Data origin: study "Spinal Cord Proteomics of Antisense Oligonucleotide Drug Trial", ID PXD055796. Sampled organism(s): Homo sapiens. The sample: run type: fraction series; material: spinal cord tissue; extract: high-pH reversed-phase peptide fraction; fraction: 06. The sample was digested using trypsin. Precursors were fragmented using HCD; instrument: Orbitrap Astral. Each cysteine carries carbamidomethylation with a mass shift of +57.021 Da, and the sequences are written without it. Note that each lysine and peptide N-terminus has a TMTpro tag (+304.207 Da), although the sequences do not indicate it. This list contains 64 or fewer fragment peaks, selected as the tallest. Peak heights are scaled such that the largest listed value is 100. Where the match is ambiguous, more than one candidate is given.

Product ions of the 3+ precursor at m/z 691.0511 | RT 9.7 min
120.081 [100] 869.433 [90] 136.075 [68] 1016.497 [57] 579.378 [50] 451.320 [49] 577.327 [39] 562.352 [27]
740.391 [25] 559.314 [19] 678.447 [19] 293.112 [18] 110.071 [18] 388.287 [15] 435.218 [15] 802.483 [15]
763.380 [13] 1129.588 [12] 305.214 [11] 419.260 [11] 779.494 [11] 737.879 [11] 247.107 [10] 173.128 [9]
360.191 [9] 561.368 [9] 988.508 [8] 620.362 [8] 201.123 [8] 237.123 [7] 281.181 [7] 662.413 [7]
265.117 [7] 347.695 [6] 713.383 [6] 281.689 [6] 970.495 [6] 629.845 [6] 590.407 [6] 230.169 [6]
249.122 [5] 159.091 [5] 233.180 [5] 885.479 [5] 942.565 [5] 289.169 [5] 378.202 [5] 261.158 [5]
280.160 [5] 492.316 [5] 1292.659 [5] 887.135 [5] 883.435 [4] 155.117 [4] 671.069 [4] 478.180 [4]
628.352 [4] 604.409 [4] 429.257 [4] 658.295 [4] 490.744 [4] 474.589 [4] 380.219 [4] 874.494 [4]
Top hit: NGTYEFLYTVQK
P(correct): 0.99
Other possibilities: none
Calculated monoisotopic mass: 2070.1283 Da; Precursor mass error: +1.5 ppm; Share of listed intensity explained: 74%; Protein: Tripartite motif-containing protein 2 (TRIM2, Q9C040); Organism: Homo sapiens; Neutral mass: 2070.131 Da; Order not fixed by the main ion series: G2-T3
Fragment ions: 120.081 imm(F), 869.433 b5, 136.075 imm(Y), 1016.497 b6, 579.378 y2, 451.320 y1, 577.327 b3, 562.352 y2-NH3, 740.391 b4, 559.314 b3-H2O, 678.447 y3, 293.112 int(YE), 1129.588 b7, 305.214 cleaved tag, 419.260 b1, 779.494 y4, 247.107 int(TY-H2O), 173.128 int(TV-CO), 360.191 int(LYT-H2O), 561.368 y2-H2O, 988.508 a6, 201.123 int(TV), 237.123 int(TY-CO), 265.117 int(TY), 942.565 y5, 378.202 int(LYT), 261.158 int(FL), 1292.659 b8